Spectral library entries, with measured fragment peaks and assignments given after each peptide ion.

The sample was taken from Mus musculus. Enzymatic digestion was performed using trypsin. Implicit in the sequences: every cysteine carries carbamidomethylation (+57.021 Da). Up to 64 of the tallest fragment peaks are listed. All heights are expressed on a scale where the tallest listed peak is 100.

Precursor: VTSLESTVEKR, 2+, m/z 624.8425
```
	128.1068[22]
	129.1022[52]
	130.0862[23]
	136.0755[31]
	144.0654[15]
	147.1126[48]
	155.1178[9]
	171.0760[9] <int TS-H2O>
	173.0914[7]
	173.1283[70] <a2>
	175.1191[33] <y1>
	183.1124[20] <b2-H2O>
	185.1647[11]
	189.0868[25] <int TS>
	201.0872[36]
	201.1228[50] <b2>
	217.0822[9] <int ES>
	218.1496[6]
	252.1336[16]
	270.1446[50] <b3-H2O>
	282.1465[9]
	284.1594[11]
	288.1547[7] <b3>
	292.1646[7]
	296.1611[8]
	303.2133[33] <y2>
	305.1824[13]
	310.1758[49]
	314.1703[34]
	330.1640[7] <int SLE>
	383.2286[9] <b4-H2O>
	415.7215[7] <y7-H2O++>
	420.2056[8]
	423.2587[8]
	424.2627[18]
	424.7256[9] <y7++>
	432.2601[9] <y3>
	481.2691[15] <y8++>
	493.2794[8]
	495.3013[9]
	515.7782[9] <y9-H2O++>
	520.9265[7]
	524.7845[37] <y9++>
	531.3238[13] <y4>
	553.2788[56]
	561.3017[16]
	575.3078[37] <y10++>
	580.3523[9]
	581.2475[9]
	606.3387[43]
	607.3536[9]
	632.3720[22] <y5>
	648.3189[6]
	677.3247[9]
	719.4041[84] <y6>
	780.8850[62]
	829.4144[38]
	830.4359[12] <y7-H2O>
	848.4460[100] <y7>
	891.4615[7]
	961.5289[31] <y8>
	1036.4451[14]
	1048.5619[96] <y9>
	1149.6121[20] <y10>
```
Confidence: 99%

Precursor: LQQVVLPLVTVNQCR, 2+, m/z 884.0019
```
	101.0712[10] <Q immonium>
	102.0549[3]
	110.0711[3]
	120.0807[4]
	129.1015[5]
	131.1175[6]
	133.0428[7] <C(cam) immonium>
	136.0752[5]
	143.1175[4]
	175.1179[6] <y1>
	178.0638[3]
	183.1131[4]
	200.1388[8] <int QV-CO>
	211.1438[3] <int LP>
	225.1224[5] <b2-NH3>
	226.1182[3]
	228.1342[12] <int QV>
	240.0967[3]
	242.1494[23] <b2>
	257.1237[7] <int QQ>
	296.1973[3]
	302.1685[3]
	310.1755[3]
	327.2033[10] <int QVV>
	339.1660[7]
	341.2178[5]
	353.1820[4] <b3-NH3>
	356.1931[5] <int QQV>
	370.2083[26] <b3>
	410.2413[3]
	423.2613[4]
	424.2550[3]
	438.2354[5]
	440.2832[4] <int QVVL>
	441.2821[5] <a4>
	455.2572[3] <int QQVV>
	469.2762[19] <b4>
	510.2632[3]
	526.0939[4]
	551.3195[4] <b5-NH3>
	568.3473[8] <b5>
	577.2508[4] <y4>
	582.3601[5]
	593.8112[4]
	602.7268[3]
	623.3476[3]
	650.8348[4]
	681.4334[3] <b6>
	735.8878[3]
	777.3660[8] <y6>
	873.4890[6]
	876.4313[5] <y7>
	989.5170[6] <y8>
	1069.5406[3] <y9-NH3>
	1075.4115[3]
	1086.5717[100] <y9>
	1186.6279[10]
	1199.6556[34] <y10>
	1298.7242[27] <y11>
	1300.6750[6]
	1301.6506[3]
	1397.7906[9] <y12>
	1525.8466[4] <y13>
	1526.8507[6] <y13 isotope>
```
Confidence: 99%

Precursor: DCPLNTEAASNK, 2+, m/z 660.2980
```
	116.0167[4]
	129.1022[22] <y1-H2O>
	130.0865[3] <y1-NH3>
	133.0429[4] <C(cam) immonium>
	133.0606[100]
	136.0749[3]
	147.1125[10] <y1>
	158.0916[7]
	159.0759[15] <int AS>
	175.1188[53]
	183.1490[45] <int PL-CO>
	211.1438[19] <int PL>
	212.1389[5]
	212.6860[3]
	216.0966[3] <int NT>
	234.0532[9]
	242.0104[8]
	244.1654[3]
	248.0695[21] <a2>
	259.0380[17]
	261.1544[6] <y2>
	272.1732[10]
	276.0643[46] <b2>
	282.1075[7]
	300.1701[3]
	325.1871[16] <int PLN>
	330.1370[5]
	344.1562[7] <int AASN>
	348.1879[14] <y3>
	373.1163[6] <b3>
	416.1769[4] <int NTEA>
	419.2251[13] <y4>
	426.2350[5] <int PLNT>
	443.2257[4]
	458.2042[5]
	474.2298[4]
	490.2594[17] <y5>
	505.2557[3]
	513.7624[8] <y10-H2O++>
	514.2572[16] <y10-NH3++>
	522.7694[53] <y10++>
	546.2465[5]
	555.2774[6] <int PLNTE>
	561.2618[4]
	596.3199[4]
	616.3095[4]
	619.3041[12] <y6>
	625.3289[3]
	626.3093[6] <int PLNTEA>
	642.3669[11]
	643.3279[11]
	651.3031[3]
	680.3244[4]
	697.3475[5]
	720.3518[24] <y7>
	784.3724[3]
	816.3841[8] <y8-H2O>
	817.3673[8] <y8-NH3>
	834.3942[62] <y8>
	898.4259[3]
	947.4749[21] <y9>
	1026.5187[5] <y10-H2O>
	1027.5077[11] <y10-NH3>
	1044.5304[94] <y10>
```
Confidence: 99%

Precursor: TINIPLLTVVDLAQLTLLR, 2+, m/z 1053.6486
```
	101.0711[3] <Q immonium>
	110.0715[4]
	120.0811[7]
	129.1022[4]
	136.0755[5]
	147.1120[3]
	159.0911[3]
	175.1191[8] <y1>
	183.1117[5]
	183.1494[8] <int IP-CO>
	187.1439[32] <a2>
	197.1286[3] <b2-H2O>
	200.1392[27] <int IN-CO>
	211.1442[14] <int IP>
	213.2131[3]
	215.1391[36] <b2>
	228.1340[11] <int IN>
	229.1169[2] <int DL>
	248.1607[2]
	270.1082[2]
	284.1605[4]
	288.2036[3] <y2>
	296.1974[3]
	304.1897[6]
	311.1713[4] <b3-H2O>
	324.2279[7] <int IPL>
	325.1885[2] <int NIP>
	329.1816[100] <b3>
	341.2182[3] <int INI>
	369.2129[2]
	397.2458[4]
	401.2853[3] <y3>
	407.2644[7]
	414.2705[15] <a4>
	425.2756[4] <int PLLT>
	442.2670[13] <b4>
	443.2612[2]
	494.3000[3]
	502.3347[8] <y4>
	506.3332[5]
	524.3403[3]
	539.3168[4] <b5>
	615.4189[5] <y5>
	623.4215[3]
	638.3063[2]
	679.3854[3]
	743.4760[6] <y6>
	765.4905[3] <b7>
	771.4146[3]
	814.5135[9] <y7>
	833.5236[3]
	927.6038[16] <y8>
	1040.4960[3]
	1042.6299[16] <y9>
	1141.6953[25] <y10>
	1240.7626[14] <y11>
	1341.8132[25] <y12>
	1454.9044[10] <y13>
	1455.8966[11] <y13 isotope>
	1567.9705[5] <y14>
	1648.0123[3] <y15-NH3>
	1665.0342[65] <y15>
	1666.0348[86] <y15 isotope>
	2149.1633[2]
```
Confidence: 99%